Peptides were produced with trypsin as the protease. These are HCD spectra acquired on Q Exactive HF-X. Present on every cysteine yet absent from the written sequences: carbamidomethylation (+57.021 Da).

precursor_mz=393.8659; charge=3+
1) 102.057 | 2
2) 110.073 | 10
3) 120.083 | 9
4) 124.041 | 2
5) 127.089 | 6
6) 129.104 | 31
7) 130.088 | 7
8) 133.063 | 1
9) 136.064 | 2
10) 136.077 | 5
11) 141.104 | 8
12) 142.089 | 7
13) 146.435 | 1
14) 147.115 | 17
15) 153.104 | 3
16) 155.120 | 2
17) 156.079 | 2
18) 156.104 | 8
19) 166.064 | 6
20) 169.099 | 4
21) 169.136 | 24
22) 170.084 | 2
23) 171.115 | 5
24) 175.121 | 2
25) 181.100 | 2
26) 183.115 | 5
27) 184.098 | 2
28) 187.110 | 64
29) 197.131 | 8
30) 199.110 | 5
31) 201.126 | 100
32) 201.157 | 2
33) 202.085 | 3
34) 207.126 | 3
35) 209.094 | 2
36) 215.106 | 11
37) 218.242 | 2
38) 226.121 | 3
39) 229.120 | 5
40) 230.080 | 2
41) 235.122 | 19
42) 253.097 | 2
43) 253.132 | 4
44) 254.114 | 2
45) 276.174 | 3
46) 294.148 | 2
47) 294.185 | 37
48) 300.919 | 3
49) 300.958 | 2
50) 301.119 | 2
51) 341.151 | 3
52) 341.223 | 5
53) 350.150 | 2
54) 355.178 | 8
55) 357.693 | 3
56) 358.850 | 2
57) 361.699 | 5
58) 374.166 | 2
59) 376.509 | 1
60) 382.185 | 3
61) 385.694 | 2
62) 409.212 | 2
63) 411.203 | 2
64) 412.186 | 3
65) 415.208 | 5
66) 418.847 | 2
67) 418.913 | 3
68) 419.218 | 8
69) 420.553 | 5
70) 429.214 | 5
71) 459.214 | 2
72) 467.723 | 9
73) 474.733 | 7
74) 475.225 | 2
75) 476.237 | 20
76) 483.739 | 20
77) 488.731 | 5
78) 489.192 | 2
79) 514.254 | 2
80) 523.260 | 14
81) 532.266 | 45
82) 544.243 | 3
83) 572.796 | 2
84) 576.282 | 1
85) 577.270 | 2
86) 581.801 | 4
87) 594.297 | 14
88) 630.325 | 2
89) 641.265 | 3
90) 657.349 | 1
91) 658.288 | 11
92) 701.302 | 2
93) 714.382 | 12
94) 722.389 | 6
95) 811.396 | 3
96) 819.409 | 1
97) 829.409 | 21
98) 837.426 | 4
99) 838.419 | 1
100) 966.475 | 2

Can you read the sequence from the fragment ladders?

Since the precursor at m/z 393.8659 has charge 3+, its neutral mass is 1178.576 Da.

y ladder as read from the C-terminus, with water plus a proton (19.018) as the base:
y1 147.115: +128.097 = K
y2 294.185: +147.070 = F
y3 409.212: +115.027 = D
y4 523.260: +114.048 = N
y5 594.297: +71.037 = A
y6 722.389: +128.092 = K
y7 837.426: +115.037 = D
The gap from the last y ion to the whole peptide (MH+) is 342.16, which corresponds to an unresolved gap

That gives <342.16>DKANDFK; these steps do not settle the rest.

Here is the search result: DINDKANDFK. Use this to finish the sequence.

DIN weighs 342.154, for the gap of 342.16.
Peptide mass: 1178.557 Da (calculated).

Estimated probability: 99%
Matched peaks: 120.083 [imm. F]; 129.104 [y1-H2O]; 130.088 [y1-NH3]; 147.115 [y1]; 201.126 [a2]; 229.120 [b2]; 276.174 [y2-H2O]; 294.185 [y2]; 301.119 [internal AND]; 361.699 [y6^2]; 409.212 [y3]; 419.218 [y7^2]; 429.214 [internal NDKA]; 467.723 [y8-NH3^2]; 476.237 [y8^2]; 523.260 [y4]; 576.282 [y5-H2O]; 577.270 [y5-NH3]; 594.297 [y5]; 722.389 [y6]; 819.409 [y7-H2O]; 837.426 [y7]